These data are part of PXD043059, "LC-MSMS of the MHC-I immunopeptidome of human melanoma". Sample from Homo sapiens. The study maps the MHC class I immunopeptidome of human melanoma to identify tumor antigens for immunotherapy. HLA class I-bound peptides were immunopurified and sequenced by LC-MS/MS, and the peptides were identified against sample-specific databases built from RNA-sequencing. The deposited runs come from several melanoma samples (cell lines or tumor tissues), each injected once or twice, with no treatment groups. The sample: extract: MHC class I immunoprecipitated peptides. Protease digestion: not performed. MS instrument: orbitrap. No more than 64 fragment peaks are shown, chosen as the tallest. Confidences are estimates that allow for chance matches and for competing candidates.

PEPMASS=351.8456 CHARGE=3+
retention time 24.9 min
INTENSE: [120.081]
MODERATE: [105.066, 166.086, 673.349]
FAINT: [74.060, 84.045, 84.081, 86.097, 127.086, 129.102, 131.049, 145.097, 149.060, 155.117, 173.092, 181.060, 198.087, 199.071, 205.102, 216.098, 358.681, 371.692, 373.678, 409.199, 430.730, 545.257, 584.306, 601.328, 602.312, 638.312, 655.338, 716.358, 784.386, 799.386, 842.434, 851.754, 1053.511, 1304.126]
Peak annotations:
Imm-T: 74.060
Imm-E-H2O: 84.045
Imm-K-NH3: 84.081
Imm-F: 120.081
int TA-CO: 145.097
y1: 166.086
int TA: 173.092
b2-H2O: 198.087
b2-NH3: 199.071
b2: 216.098
b6++: 358.681
b7++: 409.199
b5-NH3: 584.306
b5: 601.328
b6: 716.358
b7-H2O: 799.386
Candidate: SQKKEDTAF
Confidence: confident
Not ruled out: none close
Chemical formula: C45H72N12O17 | Matched intensity: 69% | Species: Homo sapiens | Measured neutral mass: 1052.515 Da | Residues the ladder does not order: S1-Q2, K3-E5